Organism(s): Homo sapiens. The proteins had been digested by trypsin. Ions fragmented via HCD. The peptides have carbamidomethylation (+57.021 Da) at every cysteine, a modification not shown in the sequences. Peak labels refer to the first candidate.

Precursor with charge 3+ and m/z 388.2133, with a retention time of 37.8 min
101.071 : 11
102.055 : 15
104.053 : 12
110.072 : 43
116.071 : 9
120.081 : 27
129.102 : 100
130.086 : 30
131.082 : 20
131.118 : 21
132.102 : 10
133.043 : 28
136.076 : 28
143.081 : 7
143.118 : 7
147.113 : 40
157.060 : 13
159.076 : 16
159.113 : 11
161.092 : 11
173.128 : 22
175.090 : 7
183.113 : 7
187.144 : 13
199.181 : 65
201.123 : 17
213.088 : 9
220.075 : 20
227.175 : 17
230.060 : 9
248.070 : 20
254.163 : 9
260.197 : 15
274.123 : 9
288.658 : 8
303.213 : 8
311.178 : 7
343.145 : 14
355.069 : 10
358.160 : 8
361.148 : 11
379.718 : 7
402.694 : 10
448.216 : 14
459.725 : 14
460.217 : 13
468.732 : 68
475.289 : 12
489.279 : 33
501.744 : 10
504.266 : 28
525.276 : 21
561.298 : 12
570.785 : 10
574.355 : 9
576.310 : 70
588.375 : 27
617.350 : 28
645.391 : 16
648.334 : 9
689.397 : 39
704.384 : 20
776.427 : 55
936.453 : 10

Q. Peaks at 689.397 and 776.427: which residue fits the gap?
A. With a residue mass of 87.032, serine (S) matches the gap of 87.030.

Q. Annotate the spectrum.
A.
mz,ion
129.10,y1-H2O
576.31,y5
468.73,y8^2
199.18,a2
776.43,y7
147.11,y1
689.40,y6
489.28,y4
130.09,y1-NH3
133.04,imm C(cam)
525.28,y9^2
227.18,b2
102.06,imm E
459.73,y8-H2O^2
460.22,y8-NH3^2
936.45,y8
288.66,y5^2
303.21,y2

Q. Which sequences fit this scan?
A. LLCSLSGERK
Match probability: 0.99